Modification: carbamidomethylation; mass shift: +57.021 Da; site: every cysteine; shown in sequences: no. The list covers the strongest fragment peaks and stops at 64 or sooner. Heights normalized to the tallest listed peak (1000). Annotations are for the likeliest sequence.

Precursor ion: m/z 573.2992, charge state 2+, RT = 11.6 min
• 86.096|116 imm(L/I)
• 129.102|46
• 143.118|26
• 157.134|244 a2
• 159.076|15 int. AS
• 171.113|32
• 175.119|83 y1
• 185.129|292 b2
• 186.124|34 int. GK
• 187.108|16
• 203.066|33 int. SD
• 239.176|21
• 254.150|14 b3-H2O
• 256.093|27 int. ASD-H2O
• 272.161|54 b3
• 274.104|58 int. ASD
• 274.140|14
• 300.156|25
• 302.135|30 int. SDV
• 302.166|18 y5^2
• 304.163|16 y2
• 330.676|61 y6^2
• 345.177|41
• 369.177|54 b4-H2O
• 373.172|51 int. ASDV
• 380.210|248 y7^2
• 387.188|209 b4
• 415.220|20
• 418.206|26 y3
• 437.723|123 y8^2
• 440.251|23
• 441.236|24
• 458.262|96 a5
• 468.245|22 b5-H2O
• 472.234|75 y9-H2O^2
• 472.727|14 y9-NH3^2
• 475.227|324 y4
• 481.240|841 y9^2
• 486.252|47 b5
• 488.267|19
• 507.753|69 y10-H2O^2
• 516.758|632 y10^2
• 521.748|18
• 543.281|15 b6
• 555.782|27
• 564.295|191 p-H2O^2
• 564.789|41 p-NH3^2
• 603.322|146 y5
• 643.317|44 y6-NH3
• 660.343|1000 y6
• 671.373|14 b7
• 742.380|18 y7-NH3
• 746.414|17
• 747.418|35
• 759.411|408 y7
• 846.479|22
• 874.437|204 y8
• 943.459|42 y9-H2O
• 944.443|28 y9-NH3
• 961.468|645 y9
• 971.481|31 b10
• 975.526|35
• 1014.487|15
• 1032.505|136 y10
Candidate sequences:
1) LASDVGKGNER: 0.99
Calculated monoisotopic mass: 1144.5836 Da; Mass error: +0.2 ppm; Matched intensity: 94%; Backbone bonds with an ion: 10 of 10; Source protein: ADP/ATP translocase (TGME49_249900, A0A125YLS6); Position in protein: 158-168; Measured neutral mass: 1144.584 Da; Stretches of unproven order: none

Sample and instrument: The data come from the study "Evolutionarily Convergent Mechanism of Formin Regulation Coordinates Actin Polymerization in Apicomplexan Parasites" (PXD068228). Species sampled: Toxoplasma gondii ME49. Sample conditions: strain: ME49; extract: in-gel tryptic digest. Digestion was done with trypsin. The peptides were measured on Orbitrap Eclipse.